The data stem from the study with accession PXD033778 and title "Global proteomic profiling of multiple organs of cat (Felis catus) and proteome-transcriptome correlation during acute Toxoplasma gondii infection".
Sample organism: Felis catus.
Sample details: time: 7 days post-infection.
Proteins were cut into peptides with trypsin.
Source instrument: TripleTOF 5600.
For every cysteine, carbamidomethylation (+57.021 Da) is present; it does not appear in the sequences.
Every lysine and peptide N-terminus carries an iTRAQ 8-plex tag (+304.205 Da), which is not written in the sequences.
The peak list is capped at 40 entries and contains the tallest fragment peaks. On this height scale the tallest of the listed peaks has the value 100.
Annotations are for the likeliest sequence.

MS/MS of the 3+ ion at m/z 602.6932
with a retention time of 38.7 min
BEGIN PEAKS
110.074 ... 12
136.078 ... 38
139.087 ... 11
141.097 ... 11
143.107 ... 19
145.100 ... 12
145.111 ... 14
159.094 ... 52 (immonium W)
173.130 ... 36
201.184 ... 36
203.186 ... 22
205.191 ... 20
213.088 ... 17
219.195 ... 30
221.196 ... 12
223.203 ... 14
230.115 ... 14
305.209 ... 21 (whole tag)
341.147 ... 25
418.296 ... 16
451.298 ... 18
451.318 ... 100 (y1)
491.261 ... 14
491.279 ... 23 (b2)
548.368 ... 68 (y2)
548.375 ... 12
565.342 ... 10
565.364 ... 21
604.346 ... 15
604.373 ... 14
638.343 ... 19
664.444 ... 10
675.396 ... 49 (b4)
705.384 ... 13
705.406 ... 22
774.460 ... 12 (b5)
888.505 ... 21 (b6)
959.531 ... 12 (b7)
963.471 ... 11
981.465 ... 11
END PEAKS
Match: GEIAVNALWPK
ID confidence: near certain, 99%
Runners-up: none
Modified residues: only the fixed ones
Mass error: -4.6 ppm
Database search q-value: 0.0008
From protein: Hydroxysteroid dehydrogenase-like protein 2 (HSDL2, A0ABI7WWQ2)
Residues: 190-200